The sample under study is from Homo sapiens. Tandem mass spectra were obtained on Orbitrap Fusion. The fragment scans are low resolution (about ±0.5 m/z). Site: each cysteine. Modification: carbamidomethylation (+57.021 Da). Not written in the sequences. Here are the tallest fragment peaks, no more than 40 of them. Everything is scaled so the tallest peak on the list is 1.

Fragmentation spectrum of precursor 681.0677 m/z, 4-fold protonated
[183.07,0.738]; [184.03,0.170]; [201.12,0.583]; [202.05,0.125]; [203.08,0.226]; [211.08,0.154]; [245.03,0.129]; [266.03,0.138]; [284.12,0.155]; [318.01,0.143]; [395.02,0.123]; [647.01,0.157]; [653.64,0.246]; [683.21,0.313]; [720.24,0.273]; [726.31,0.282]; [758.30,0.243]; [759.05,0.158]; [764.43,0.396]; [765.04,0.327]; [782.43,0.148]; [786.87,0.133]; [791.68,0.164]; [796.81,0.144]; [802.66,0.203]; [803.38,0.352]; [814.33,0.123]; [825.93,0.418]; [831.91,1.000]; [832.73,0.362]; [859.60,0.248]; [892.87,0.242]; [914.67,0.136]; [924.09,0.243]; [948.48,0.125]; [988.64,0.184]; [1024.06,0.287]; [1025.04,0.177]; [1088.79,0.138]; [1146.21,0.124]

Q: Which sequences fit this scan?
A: EVSDDEAEEK[Label:13C(6)15N(2)]EDK[Label:13C(6)15N(2)]EEEK[Label:13C(6)15N(2)]EK[Label:13C(6)15N(2)]EEK[Label:13C(6)15N(2)]
P(correct): 0.99

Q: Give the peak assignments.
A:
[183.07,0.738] ?; [184.03,0.170] ?; [201.12,0.583] a2; [202.05,0.125] ?; [203.08,0.226] ?; [211.08,0.154] b2-H2O; [245.03,0.129] ?; [266.03,0.138] ?; [284.12,0.155] y2; [318.01,0.143] ?; [395.02,0.123] ?; [647.01,0.157] ?; [653.64,0.246] ?; [683.21,0.313] y16 3+; [720.24,0.273] ?; [726.31,0.282] y17 3+; [758.30,0.243] ?; [759.05,0.158] ?; [764.43,0.396] y18 3+; [765.04,0.327] ?; [782.43,0.148] y12-H2O 2+; [786.87,0.133] ?; [791.68,0.164] y12 2+; [796.81,0.144] ?; [802.66,0.203] ?; [803.38,0.352] ?; [814.33,0.123] y6; [825.93,0.418] ?; [831.91,1.000] y20 3+; [832.73,0.362] ?; [859.60,0.248] y13 2+; [892.87,0.242] ?; [914.67,0.136] ?; [924.09,0.243] y14 2+; [948.48,0.125] ?; [988.64,0.184] y15 2+; [1024.06,0.287] y16 2+; [1025.04,0.177] ?; [1088.79,0.138] y17 2+; [1146.21,0.124] y18 2+ or b19-H2O 2+

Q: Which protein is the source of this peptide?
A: Heat shock protein HSP 90-alpha (HSP90AA1, P07900), residues 229 to 250.

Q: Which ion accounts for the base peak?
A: That peak, m/z 831.91, is y20 3+: the last 20 residues (SDDEAEEKEDKEEEKEKEEK), charge 3+.